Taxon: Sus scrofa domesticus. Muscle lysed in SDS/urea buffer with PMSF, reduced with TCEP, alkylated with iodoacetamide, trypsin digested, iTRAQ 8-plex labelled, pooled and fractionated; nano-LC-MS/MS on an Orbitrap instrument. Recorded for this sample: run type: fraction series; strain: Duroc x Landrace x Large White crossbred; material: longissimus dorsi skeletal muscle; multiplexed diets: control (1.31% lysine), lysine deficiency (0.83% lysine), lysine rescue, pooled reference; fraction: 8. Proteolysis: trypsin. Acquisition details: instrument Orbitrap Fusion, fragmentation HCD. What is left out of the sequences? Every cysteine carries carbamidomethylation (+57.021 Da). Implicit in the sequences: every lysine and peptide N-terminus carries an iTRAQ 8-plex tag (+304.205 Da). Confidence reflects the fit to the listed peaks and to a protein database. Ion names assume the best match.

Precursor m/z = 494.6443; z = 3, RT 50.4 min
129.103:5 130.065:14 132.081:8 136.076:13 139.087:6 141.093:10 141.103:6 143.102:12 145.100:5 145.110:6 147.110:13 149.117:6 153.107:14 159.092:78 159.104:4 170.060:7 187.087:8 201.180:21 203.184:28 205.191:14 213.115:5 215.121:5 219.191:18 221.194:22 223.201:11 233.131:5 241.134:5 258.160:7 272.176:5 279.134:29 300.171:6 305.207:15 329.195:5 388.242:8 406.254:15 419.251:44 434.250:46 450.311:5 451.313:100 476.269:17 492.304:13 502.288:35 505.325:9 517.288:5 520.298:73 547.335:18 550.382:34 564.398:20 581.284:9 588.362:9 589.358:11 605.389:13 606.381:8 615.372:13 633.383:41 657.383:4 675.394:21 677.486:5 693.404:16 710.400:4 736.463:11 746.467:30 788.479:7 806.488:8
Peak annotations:
- y1 +K, 451.313
- y2 +V, 550.382
- y3 +W, 736.463
- b1 +N, 419.251
- b2 +T, 520.298
- b3 +I, 633.383
- b4 +L, 746.467
- b2-H2O, 502.288
- b3-H2O, 615.372
- a2, 492.304
- a3, 605.389
- internal-LW-CO, 272.176
- internal-LW, 300.171
- imm. W, 159.092
Proposed peptide: NTILWVK
Probability correct: 0.99
PTMs: only the fixed ones; Formula: C56[13C]14H116N16[15N]2O16; Theoretical neutral mass: 1480.9227 Da; Precursor error: -7.8 ppm; Matched intensity: 46%; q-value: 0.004; Measured neutral mass: 1480.911 Da